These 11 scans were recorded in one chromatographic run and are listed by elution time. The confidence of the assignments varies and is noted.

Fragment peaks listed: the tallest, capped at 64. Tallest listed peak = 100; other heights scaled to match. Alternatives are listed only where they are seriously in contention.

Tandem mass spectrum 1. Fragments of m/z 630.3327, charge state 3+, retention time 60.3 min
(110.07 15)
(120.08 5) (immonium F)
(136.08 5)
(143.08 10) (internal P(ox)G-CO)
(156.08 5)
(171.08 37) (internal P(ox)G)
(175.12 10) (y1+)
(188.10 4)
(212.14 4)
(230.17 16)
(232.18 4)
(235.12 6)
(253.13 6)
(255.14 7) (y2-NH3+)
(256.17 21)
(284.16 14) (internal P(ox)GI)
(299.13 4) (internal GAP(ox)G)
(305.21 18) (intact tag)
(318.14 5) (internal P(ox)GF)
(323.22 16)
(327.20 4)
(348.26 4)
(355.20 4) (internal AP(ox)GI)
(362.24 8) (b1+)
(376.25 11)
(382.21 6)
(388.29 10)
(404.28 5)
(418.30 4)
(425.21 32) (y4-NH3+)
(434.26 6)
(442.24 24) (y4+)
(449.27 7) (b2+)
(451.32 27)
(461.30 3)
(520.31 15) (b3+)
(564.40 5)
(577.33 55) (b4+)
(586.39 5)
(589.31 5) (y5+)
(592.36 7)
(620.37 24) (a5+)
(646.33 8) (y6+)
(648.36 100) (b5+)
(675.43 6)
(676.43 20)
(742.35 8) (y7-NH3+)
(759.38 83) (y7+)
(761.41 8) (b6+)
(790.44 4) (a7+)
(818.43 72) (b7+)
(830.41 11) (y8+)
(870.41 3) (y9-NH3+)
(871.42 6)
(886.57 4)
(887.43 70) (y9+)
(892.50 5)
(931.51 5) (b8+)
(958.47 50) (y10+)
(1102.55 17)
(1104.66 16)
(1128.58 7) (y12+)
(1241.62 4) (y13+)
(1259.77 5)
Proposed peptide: (tmtpro)-GSAGAP(ox)GIAGAP(ox)GFP(ox)GPR
Posterior probability: 0.75
Next best: nothing close

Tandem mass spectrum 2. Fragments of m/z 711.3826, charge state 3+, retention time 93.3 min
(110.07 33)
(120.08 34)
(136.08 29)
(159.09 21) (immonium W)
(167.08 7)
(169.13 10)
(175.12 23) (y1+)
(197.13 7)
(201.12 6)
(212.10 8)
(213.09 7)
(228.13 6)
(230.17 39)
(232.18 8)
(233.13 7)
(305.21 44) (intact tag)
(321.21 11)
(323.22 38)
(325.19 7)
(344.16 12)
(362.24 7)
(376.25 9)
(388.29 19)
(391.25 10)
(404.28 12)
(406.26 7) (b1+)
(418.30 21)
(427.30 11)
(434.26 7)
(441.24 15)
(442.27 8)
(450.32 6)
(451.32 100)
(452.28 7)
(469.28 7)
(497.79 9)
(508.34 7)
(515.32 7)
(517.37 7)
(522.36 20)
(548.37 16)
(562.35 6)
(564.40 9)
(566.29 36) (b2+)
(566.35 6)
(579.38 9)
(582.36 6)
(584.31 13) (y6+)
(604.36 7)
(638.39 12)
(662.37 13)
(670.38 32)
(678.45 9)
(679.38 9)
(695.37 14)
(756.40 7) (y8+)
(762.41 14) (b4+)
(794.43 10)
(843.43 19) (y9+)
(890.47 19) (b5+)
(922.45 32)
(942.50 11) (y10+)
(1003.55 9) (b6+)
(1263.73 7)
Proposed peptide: (tmtpro)-TC(cam)PVQLWVSATPPAGSR via the M+1 peak
Posterior probability: 0.99
Next best: nothing close
Molecular formula: C88[13C]7H152N24[15N]2O27S
Calculated monoisotopic mass: 2130.1216 Da

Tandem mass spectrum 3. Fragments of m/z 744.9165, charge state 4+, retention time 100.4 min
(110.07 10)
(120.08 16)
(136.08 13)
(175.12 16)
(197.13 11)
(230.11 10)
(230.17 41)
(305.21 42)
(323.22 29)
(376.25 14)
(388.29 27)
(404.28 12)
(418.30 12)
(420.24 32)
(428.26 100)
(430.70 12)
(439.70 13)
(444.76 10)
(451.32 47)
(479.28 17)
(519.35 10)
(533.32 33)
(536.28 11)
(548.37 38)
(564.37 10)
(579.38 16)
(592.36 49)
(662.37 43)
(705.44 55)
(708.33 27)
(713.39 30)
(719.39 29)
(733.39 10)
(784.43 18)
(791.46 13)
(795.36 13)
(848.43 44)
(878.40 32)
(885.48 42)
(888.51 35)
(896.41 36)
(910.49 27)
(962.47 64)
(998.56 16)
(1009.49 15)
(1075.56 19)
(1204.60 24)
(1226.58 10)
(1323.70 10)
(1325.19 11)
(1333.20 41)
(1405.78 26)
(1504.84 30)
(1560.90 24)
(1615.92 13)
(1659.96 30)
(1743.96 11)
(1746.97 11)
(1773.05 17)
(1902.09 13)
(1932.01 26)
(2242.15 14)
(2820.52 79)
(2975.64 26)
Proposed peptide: unknown

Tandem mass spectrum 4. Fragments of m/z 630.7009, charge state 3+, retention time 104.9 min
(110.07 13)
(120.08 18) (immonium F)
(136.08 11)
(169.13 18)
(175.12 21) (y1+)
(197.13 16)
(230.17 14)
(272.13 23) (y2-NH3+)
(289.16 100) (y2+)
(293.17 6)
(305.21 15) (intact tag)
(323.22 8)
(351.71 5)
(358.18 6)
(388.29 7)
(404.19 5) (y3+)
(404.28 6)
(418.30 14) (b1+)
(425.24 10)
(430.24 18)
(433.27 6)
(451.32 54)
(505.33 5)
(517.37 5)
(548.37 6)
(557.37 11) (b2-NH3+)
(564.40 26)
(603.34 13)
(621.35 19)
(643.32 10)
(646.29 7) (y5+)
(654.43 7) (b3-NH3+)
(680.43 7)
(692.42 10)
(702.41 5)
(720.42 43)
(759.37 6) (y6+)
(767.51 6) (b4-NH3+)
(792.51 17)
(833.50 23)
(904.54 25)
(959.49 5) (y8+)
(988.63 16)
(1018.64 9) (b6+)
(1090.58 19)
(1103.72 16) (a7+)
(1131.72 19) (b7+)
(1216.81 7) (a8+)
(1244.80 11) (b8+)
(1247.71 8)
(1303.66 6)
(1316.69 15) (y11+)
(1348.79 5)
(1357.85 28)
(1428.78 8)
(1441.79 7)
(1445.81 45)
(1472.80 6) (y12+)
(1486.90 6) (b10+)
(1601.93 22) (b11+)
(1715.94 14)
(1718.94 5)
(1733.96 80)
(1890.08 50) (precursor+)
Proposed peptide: (tmtpro)-LRPLFSLLNQN(deam)NR
Posterior probability: 0.99
Next best: nothing close
Molecular formula: C78[13C]7H141N23[15N]2O23
Calculated monoisotopic mass: 1889.0808 Da
Species: Mus musculus

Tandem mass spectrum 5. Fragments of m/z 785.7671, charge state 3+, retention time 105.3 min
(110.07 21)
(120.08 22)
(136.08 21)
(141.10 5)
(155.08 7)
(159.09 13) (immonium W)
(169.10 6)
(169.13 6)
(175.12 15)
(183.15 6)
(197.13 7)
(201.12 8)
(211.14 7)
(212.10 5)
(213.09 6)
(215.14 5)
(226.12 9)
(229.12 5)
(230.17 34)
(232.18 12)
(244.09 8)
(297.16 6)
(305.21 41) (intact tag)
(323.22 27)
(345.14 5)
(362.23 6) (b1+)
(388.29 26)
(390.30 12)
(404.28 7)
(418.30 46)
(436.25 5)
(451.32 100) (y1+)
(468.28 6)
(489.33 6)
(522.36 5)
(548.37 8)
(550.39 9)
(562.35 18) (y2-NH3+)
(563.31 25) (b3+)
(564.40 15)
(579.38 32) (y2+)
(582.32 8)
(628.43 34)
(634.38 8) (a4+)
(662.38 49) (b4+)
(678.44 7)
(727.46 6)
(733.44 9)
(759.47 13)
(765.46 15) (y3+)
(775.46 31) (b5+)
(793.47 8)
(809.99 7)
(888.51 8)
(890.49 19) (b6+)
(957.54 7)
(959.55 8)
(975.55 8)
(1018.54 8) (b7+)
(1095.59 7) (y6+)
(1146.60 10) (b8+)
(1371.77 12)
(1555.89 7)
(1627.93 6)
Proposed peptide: (tmtpro)-GSNVLDQQLGC(cam)LWQK(tmtpro) via the M+1 peak
Posterior probability: 0.99
Next best: nothing close
Molecular formula: C91[13C]14H170N24[15N]4O30S
Calculated monoisotopic mass: 2353.2709 Da
Species: Mus musculus

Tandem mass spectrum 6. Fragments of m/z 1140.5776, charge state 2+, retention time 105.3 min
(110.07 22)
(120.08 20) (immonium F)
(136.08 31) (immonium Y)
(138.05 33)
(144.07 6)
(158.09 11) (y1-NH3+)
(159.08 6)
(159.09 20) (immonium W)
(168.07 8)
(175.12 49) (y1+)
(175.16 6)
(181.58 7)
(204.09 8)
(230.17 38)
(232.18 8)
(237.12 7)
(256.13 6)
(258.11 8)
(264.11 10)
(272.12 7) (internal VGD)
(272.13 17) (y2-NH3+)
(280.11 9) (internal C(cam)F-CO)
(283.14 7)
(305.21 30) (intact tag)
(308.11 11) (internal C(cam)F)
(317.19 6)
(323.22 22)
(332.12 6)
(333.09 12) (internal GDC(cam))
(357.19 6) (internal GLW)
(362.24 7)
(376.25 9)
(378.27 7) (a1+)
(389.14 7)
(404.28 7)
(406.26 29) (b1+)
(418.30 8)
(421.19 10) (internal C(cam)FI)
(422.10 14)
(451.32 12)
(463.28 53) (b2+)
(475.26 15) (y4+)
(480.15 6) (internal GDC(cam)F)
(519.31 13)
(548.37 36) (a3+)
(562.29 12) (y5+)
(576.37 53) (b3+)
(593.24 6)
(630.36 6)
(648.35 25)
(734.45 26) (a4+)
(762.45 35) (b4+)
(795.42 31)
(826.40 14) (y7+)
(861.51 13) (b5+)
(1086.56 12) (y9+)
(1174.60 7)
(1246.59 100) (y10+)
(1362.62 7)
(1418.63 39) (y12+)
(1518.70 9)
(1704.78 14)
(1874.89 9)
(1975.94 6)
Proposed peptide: (tmtpro)-TGLWVGDC(cam)FIYTSSVNR via the M+1 peak
Posterior probability: 0.99
Next best: nothing close
Molecular formula: C96[13C]7H156N24[15N]2O30S
Calculated monoisotopic mass: 2278.1377 Da
Species: Mus musculus

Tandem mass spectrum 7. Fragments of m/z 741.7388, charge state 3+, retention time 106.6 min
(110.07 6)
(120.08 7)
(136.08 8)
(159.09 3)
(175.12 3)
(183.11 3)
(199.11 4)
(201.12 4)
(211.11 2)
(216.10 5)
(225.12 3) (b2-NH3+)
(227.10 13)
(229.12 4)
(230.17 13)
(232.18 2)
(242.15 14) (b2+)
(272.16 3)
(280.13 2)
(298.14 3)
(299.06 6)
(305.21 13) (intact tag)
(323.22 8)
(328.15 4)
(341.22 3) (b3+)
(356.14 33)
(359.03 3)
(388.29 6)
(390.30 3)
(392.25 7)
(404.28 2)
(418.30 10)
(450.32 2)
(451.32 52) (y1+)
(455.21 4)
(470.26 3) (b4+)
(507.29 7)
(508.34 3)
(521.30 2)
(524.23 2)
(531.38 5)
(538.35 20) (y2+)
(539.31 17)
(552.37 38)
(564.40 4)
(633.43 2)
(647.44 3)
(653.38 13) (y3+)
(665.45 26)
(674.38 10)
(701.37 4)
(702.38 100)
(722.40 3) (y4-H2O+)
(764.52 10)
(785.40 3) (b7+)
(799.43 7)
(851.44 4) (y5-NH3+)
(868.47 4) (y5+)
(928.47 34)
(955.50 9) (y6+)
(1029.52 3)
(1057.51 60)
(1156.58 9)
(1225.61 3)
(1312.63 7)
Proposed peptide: LQVELDSVTGLLSQSDSK(tmtpro)
Posterior probability: 0.99
Next best: nothing close
Molecular formula: C89[13C]7H164N22[15N]2O35
Calculated monoisotopic mass: 2222.1966 Da
Species: Mus musculus

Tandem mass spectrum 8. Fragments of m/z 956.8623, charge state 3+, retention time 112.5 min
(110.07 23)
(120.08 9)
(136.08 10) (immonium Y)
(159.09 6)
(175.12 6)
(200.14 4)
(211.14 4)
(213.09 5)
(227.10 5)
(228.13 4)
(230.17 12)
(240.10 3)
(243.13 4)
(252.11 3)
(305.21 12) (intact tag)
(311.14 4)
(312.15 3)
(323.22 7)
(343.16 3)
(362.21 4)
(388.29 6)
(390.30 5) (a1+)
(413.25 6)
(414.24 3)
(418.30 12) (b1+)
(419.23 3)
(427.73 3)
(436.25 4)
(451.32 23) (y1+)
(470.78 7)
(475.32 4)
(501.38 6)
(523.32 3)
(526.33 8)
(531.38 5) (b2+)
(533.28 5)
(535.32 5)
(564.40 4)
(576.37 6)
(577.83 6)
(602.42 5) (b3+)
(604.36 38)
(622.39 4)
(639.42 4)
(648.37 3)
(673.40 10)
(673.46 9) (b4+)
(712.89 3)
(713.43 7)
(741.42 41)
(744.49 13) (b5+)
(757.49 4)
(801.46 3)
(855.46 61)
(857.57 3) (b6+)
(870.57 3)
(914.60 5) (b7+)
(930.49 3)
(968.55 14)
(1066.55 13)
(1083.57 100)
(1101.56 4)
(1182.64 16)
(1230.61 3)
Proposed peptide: (tmtpro)-LLAAALGYSEQPDVEPDTLQK(tmtpro) via the M+2 peak
Posterior probability: 0.75
Next best: nothing close

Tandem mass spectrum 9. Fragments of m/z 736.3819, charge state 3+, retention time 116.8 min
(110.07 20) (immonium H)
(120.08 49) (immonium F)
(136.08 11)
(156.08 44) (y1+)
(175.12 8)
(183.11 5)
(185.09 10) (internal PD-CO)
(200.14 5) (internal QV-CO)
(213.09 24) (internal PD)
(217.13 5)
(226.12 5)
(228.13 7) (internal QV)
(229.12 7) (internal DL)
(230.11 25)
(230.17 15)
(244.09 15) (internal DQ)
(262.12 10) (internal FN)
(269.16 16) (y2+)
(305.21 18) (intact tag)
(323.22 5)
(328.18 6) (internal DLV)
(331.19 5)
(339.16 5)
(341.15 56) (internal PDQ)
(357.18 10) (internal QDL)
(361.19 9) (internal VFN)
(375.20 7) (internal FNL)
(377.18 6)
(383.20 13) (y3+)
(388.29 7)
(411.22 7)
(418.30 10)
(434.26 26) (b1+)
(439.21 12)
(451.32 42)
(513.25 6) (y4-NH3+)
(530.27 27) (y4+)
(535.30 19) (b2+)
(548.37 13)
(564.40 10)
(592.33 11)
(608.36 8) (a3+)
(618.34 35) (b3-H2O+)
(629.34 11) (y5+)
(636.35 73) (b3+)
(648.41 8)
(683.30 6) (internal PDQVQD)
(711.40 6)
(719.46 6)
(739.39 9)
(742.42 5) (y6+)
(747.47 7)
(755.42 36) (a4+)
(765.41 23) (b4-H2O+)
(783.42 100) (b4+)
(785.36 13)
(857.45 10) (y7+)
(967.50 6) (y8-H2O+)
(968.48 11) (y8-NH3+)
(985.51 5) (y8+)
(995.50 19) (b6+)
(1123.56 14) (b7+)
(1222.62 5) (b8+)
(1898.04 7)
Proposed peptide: (tmtpro)-ETTFPDQVQDLVFNLH
Posterior probability: 0.99
Next best: nothing close
Molecular formula: C94[13C]7H152N22[15N]2O31
Calculated monoisotopic mass: 2206.1231 Da
Species: Mus musculus

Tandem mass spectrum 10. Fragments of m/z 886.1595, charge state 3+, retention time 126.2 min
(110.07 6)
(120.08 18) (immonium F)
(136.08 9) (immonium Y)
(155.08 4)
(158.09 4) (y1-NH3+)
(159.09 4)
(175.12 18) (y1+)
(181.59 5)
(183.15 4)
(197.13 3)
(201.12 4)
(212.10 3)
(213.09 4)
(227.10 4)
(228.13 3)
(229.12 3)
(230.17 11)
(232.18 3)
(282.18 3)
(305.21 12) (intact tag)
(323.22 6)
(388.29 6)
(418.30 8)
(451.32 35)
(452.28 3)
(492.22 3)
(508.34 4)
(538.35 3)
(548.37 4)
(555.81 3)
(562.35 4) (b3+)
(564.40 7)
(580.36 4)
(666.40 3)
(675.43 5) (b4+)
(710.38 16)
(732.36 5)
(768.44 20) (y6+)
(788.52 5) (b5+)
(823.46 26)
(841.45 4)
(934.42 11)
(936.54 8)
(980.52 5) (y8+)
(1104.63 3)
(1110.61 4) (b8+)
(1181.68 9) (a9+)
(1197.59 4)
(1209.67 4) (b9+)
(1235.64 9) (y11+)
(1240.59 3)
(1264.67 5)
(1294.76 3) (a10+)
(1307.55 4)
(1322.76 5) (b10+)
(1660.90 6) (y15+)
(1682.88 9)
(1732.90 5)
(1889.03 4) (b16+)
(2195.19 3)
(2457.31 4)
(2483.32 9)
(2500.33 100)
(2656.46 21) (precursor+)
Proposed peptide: (tmtpro)-GTVLLADNVIVPGTPDFLAYVR + a sodium ion in place of a proton (+21.982 Da) (site open)
Posterior probability: 0.90
Next best: nothing close
Species: Mus musculus

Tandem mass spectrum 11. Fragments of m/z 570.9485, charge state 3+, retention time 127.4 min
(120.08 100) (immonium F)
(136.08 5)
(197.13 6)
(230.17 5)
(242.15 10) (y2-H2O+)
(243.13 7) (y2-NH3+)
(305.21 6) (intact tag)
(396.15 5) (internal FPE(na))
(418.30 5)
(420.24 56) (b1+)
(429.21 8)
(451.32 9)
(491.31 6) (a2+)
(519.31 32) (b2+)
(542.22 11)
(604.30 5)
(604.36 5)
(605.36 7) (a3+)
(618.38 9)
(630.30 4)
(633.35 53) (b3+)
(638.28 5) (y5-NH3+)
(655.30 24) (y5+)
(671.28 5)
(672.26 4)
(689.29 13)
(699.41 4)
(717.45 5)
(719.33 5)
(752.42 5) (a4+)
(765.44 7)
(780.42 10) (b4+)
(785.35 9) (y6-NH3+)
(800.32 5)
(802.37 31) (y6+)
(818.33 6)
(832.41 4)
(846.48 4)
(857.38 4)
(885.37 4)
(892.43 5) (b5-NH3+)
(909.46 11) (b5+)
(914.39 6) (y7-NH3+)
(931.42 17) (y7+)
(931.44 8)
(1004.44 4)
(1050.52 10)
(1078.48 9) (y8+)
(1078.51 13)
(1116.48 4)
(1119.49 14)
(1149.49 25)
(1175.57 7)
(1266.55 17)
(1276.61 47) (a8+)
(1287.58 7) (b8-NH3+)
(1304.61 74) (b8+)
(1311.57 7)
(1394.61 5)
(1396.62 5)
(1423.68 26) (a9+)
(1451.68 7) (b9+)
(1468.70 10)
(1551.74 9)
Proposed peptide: (tmtpro)-DVNFEFPEFQL + a sodium ion in place of a proton (+21.982 Da) (site open)
Posterior probability: 0.90
Next best: nothing close
Species: Mus musculus

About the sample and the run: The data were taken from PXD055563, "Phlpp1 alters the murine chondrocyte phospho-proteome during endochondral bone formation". The biological material was derived from Mus musculus. Conditions of this sample: material: chondrocytes; extract: total protein (unenriched); fraction: 01. The peptides result from digestion with trypsin. The instrument in this experiment was Orbitrap Fusion Lumos.